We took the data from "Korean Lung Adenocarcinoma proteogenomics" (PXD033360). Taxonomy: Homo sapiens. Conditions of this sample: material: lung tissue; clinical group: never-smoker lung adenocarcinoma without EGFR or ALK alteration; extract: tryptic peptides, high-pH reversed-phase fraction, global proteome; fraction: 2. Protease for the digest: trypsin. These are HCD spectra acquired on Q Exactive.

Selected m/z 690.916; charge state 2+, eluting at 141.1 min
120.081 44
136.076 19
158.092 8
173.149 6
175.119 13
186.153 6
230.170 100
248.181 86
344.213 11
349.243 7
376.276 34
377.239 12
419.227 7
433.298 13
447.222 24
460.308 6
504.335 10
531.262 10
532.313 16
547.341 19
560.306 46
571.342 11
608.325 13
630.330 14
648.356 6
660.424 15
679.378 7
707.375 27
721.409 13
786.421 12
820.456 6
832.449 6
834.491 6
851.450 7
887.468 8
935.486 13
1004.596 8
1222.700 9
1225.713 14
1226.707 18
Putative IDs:
1. [+229.1629]-FSGSILGNK[+229.1629] | 0.50
2. [+229.1629]-FSGSLIGNK[+229.1629] | 0.50
The I/L forms fit the peaks equally well.
Labelled peaks, taking the likeliest candidate: cleaved tag (230.170), imm F (120.081), y1 (376.276), y3 (547.341), y4 (660.424), b4 (608.325), b5 (721.409), b1 (377.239), y8 (1004.596), a1 (349.243), b6 (834.491)